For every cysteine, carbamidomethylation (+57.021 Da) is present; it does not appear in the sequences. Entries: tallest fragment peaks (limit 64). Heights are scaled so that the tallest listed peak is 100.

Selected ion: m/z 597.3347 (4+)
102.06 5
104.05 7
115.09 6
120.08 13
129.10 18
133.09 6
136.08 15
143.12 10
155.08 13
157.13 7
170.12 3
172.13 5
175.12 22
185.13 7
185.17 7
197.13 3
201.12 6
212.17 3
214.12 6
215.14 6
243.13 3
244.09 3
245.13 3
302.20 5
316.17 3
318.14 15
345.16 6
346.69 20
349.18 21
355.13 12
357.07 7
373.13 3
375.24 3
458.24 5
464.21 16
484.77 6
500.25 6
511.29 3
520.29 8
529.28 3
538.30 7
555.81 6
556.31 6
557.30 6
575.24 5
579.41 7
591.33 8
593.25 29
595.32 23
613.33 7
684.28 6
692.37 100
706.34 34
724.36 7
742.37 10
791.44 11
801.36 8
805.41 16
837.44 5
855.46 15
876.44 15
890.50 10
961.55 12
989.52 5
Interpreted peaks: 102.06 -> a1, 104.05 -> M immonium, 136.08 -> Y immonium, 155.08 -> internal PG, 157.13 -> internal LA-28, 175.12 -> y1, 185.13 -> internal LA, 197.13 -> internal VP, 201.12 -> internal IS, 214.12 -> internal AAA, 215.14 -> a2, 243.13 -> b2, 244.09 -> internal DAG, 245.13 -> y2-17, 316.17 -> internal AMI, 318.14 -> internal PGY, 345.16 -> internal AAAM, 346.69 -> y6^2, 375.24 -> y3, 484.77 -> b10^2, 511.29 -> b11-18^2, 520.29 -> b11^2, 538.30 -> y4, 555.81 -> b12^2, 556.31 -> b12^2 isotope, 591.33 -> b13^2, 595.32 -> y5, 692.37 -> y6, 724.36 -> b8-18, 742.37 -> b8, 791.44 -> y7, 837.44 -> b9-18, 855.46 -> b9, 890.50 -> y8, 961.55 -> y9
What it could be:
1. ELKDAGAGLLAAAMIAVVPGYISR - very strong
Theoretical neutral mass: 2385.3090 Da; Mass error: +0.3 ppm; Backbone bonds with an ion: 15 of 23; Taxon: Homo sapiens; Precursor neutral mass: 2385.310 Da; Order not fixed by the main ion series: E1-L2, K3-G8, M14-I15, I22-S23

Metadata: Sample organism: Homo sapiens. Experimental condition: material: fibroblast cells; treatment: interleukin 1-beta; extract: nuclear protein fraction; method: data-dependent LC-MS/MS, Q Exactive, label-free. Proteins were proteolysed with trypsin. Fragmentation technique: HCD.